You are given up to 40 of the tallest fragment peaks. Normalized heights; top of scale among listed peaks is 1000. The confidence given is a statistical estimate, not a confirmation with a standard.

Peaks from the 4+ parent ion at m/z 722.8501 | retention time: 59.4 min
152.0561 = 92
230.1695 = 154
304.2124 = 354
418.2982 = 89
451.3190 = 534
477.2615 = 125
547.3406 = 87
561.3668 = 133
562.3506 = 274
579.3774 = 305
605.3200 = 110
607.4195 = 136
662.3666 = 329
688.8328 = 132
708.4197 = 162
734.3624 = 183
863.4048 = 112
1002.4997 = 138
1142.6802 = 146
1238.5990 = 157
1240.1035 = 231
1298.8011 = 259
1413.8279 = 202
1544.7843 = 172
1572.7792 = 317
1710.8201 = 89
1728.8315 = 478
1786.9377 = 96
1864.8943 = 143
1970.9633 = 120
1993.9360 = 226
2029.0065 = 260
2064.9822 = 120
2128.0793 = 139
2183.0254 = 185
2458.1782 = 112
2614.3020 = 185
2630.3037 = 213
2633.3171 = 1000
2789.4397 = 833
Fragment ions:
451.3190	y1 +K[TMTpro]
579.3774	y2 +Q
708.4197	y3 +E
477.2615	b2 +[TMTpro]-GD
605.3200	b3 +Q
734.3624	b4 +E
863.4048	b5 +E
688.8328	b9++
1572.7792	b11 +PV
561.3668	y2-H2O
562.3506	y2-NH3
1728.8315	b13-H3PO4
1544.7843	a11
Ranking: {"[TMTpro]-GDQEEELDRPVSS[Phospho]PGEAEQK[TMTpro]": 0.80, "[TMTpro]-GDQEEELDRPVS[Phospho]SPGEAEQK[TMTpro]": 0.20}
The peaks do not settle the modification site.
Organism: Mus musculus

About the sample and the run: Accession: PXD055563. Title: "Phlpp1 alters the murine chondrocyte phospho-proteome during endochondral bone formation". Taxonomy: Mus musculus. Conditions of this sample: material: chondrocytes; extract: phosphopeptide enriched (Fe-NTA); fraction: 01. The protease here was trypsin. Acquired on Orbitrap Fusion Lumos.